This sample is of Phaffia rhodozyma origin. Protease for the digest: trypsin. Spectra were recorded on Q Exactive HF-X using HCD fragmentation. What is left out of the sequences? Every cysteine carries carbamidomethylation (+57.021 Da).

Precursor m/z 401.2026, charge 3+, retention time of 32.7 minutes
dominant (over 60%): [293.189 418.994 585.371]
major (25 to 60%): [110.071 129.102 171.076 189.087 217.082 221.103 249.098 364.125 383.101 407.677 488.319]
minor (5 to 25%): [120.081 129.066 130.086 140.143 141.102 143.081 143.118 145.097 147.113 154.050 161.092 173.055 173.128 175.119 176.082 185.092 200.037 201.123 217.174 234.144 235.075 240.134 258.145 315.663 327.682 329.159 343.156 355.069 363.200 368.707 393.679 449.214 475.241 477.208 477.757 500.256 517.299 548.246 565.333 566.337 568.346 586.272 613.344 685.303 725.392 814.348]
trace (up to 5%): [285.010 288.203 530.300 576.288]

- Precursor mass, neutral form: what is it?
  Computed: 1200.586 Da. Method: (m/z − 1.00728) × 3.

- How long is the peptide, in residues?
  Length: 10 residues.

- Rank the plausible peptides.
  - [-17.0265]-QHDIAHELQK, probability 99%

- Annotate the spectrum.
  imm(H) (110.071); y1-H2O (129.102); y1-NH3 (130.086); y1 (147.113); a2 (221.103); b2 (249.098); y2-NH3 (258.145); y5^2 (327.682); b6^2 (343.156); y6^2 (363.200); b3 (364.125); b7^2 (407.677); a4 (449.214); b4 (477.208); y4 (517.299); b5 (548.246); b6 (685.303); y6 (725.392); b7 (814.348)